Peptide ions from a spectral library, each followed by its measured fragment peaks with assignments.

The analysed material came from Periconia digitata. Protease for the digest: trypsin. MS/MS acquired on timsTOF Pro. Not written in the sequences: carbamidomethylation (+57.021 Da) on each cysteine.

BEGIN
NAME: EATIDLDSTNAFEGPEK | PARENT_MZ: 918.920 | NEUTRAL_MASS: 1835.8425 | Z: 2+
# m/z,Abund,label
302.13,0.04,b3
369.20,0.04,
397.21,0.04,b4-18
430.23,0.04,y4
512.23,0.08,b5-18
530.24,0.07,b5
598.31,0.04,
615.33,0.03,a6
625.31,0.09,b6-18
642.27,0.04,
643.33,0.08,b6
706.33,0.05,y6
713.29,0.05,
740.33,0.04,b7-18
758.36,0.03,b7
777.38,0.05,y7
784.34,0.07,
807.27,0.03,
827.38,0.03,b8-18
846.39,0.04,
853.39,0.02,
855.37,0.06,
891.40,0.05,y8
909.92,0.10,precursor-18(2+)
949.36,0.02,
992.46,0.07,y9
1037.39,0.03,
1041.45,0.02,
1079.49,0.15,y10
1131.50,0.03,b11
1143.50,0.04,
1194.52,0.18,y11
1307.61,0.07,y12
1422.62,0.12,y13
1535.72,0.11,y14
1636.75,0.13,y15
1688.71,0.02,
1742.82,0.03,
1819.84,0.06,
1836.84,1.00,precursor
END
Conf.: almost certain, 99%

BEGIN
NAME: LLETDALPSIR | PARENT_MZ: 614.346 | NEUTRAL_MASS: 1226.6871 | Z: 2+
# m/z,Abund,label
328.11,0.02,
356.21,0.05,b3
357.22,0.02,y3-18
399.15,0.05,
401.21,0.02,
455.26,0.03,y4-17
457.26,0.03,b4
472.28,0.57,y4
474.29,0.02,
501.27,0.04,y9(2+)
512.23,0.08,
530.24,0.04,
549.30,0.02,y10-17(2+)
554.30,0.02,
557.80,0.08,y10(2+)
572.29,0.09,b5
585.37,0.24,y5
606.34,0.02,
625.32,0.06,b6-18
643.33,0.10,b6
656.41,0.35,y6
711.40,0.03,
728.41,0.03,a7
738.40,0.04,b7-18
756.41,0.08,b7
771.43,0.37,y7
825.47,0.02,
854.46,0.03,y8-18
872.48,0.85,y8
965.51,0.02,
983.51,0.12,y9-18
1001.52,1.00,y9
1003.53,0.02,
1096.61,0.10,y10-18
1109.56,0.03,
1114.61,0.10,y10
1124.58,0.02,
1209.68,0.15,
1227.69,0.31,precursor
2004.57,0.02,
END
Conf.: almost certain, 99%

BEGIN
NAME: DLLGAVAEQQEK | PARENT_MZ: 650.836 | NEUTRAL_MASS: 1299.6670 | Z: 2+
# m/z,Abund,label
230.12,0.03,
342.20,0.03,b3
357.17,0.04,
387.18,0.03,y3-17
399.22,0.04,b4
425.24,0.04,
428.22,0.05,
442.26,0.06,a5
457.23,0.06,
470.26,0.12,b5
497.23,0.03,
524.31,0.04,
532.27,0.04,y4
538.29,0.03,
541.33,0.03,
570.33,0.03,
573.32,0.04,
640.36,0.05,b7
643.29,0.04,
661.32,0.22,
663.31,0.04,
696.33,0.03,
714.34,0.05,y6-18
732.35,0.58,y6
813.37,0.06,
831.42,0.60,y7
851.45,0.03,
902.45,0.23,y8
926.45,0.05,
942.45,0.06,y9-17
959.47,1.00,y9
1018.50,0.03,
1039.52,0.05,
1072.56,0.42,y10
1283.68,0.05,
1300.56,0.07,
1302.61,0.10,
1662.73,0.05,
1783.95,0.14,
1939.77,0.03,
END
Conf.: almost certain, 99%

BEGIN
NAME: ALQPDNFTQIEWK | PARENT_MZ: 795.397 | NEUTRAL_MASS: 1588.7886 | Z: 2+
# m/z,Abund,label
313.18,0.11,b3
333.19,0.02,y2
452.28,0.02,
462.23,0.06,y3
526.26,0.02,
550.23,0.02,
575.32,0.05,y4
576.31,0.02,
622.29,0.02,
624.25,0.02,
650.24,0.03,
686.30,0.04,
695.33,0.02,
742.36,0.02,
786.40,0.02,
799.36,0.03,
804.42,0.10,y6
806.43,0.04,
816.38,0.02,
887.42,0.04,b8
945.43,0.04,
951.48,0.03,y7
1017.46,0.09,
1019.46,0.03,
1066.55,0.02,
1088.49,0.04,
1131.50,0.02,
1175.51,0.02,
1180.54,0.03,
1259.56,0.03,
1260.60,0.02,
1277.61,1.00,y10
1387.66,0.36,y11-18
1405.66,0.30,y11
1488.75,0.02,
1506.75,0.03,
1549.71,0.02,
1572.78,0.07,
1589.48,0.02,
1589.76,0.19,
END
Conf.: almost certain, 99%

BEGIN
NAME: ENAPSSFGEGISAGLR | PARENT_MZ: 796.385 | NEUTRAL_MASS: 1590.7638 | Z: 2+
# m/z,Abund,label
428.21,0.08,
442.27,0.04,
451.08,0.04,
503.29,0.07,y5
528.27,0.04,
539.33,0.44,
541.32,0.07,
549.27,0.05,
673.39,0.10,y7
697.32,0.04,
733.32,0.04,b7
739.43,0.08,
786.89,0.04,
802.43,0.04,y8
850.43,0.04,
854.42,0.04,
859.46,0.25,y9
867.50,0.07,
923.47,0.05,
941.46,0.06,
981.56,0.07,
1006.53,0.08,y10
1019.50,0.04,
1036.54,0.09,
1052.58,0.12,
1054.55,0.10,
1093.56,0.06,y11
1165.67,0.07,
1180.59,0.05,y12
1277.65,0.82,y13
1348.66,0.29,y14
1360.65,0.06,
1377.70,0.08,
1489.75,0.04,
1493.73,0.04,
1573.74,0.29,
1575.76,0.04,
1589.81,0.04,
1591.76,1.00,precursor
1592.79,0.34,
END
Conf.: almost certain, 99%